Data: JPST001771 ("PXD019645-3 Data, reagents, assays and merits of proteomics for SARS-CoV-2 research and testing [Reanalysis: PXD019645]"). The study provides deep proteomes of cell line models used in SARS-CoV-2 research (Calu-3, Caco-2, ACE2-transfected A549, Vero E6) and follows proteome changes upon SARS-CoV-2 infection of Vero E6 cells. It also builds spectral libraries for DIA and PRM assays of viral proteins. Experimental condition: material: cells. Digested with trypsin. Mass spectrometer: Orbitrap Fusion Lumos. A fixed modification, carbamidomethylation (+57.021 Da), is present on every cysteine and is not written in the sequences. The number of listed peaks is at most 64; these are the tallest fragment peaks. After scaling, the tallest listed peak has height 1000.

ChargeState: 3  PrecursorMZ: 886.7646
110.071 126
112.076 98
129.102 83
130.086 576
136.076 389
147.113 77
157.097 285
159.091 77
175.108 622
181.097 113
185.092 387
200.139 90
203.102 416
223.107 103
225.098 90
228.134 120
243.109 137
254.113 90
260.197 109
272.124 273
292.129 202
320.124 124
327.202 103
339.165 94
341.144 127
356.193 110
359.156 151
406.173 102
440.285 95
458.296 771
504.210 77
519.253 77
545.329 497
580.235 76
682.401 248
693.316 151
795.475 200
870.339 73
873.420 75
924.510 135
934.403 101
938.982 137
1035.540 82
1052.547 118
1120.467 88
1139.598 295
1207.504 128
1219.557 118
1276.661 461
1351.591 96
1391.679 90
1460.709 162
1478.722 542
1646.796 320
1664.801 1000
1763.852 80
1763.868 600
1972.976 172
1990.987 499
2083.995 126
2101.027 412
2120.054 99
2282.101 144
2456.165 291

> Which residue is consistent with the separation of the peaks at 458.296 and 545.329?
The two peaks differ by 87.033; this matches serine (S), residue mass 87.032.

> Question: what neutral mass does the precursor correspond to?
Applying (m/z − 1.00728) × 3 yields 2657.272 Da.

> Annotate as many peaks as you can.
- y1, 147.113
- y2, 260.197
- y4, 458.296
- y5, 545.329
- y7, 795.475
- y8, 924.510
- y10, 1139.598
- y11, 1276.661
- y12, 1391.679
- y13, 1478.722
- y14, 1664.801
- y15, 1763.868
- y16^2+, 938.982
- y17, 1990.987
- y19, 2282.101
- y21, 2456.165
- b2, 203.102
- y1-H2O, 129.102
- y1-NH3, 130.086
- y4-H2O, 440.285
- y9-NH3, 1035.540
- y13-H2O, 1460.709
- y14-H2O, 1646.796
- y15-H2O^2+, 873.420
- y17-H2O, 1972.976
- y18-H2O, 2101.027
- b2-H2O, 185.092
- b3-H2O, 272.124
- b4-H2O, 359.156
- a2, 175.108
- int(NL-CO), 200.139
- int(HS), 225.098
- int(NL), 228.134
- int(QN), 243.109
- int(YQ), 292.129
- int(NLV), 327.202
- int(QNL), 356.193
- int(YQN), 406.173
- int(YQNL), 519.253
- Imm-H, 110.071
- Imm-Y, 136.076
- Imm-W, 159.091

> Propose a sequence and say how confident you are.
1. TTSSYQNLVWSDHSQELHSPTLK, probability 0.99

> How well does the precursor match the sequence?
m/z (calc) = 886.7647; error = -0.1 ppm.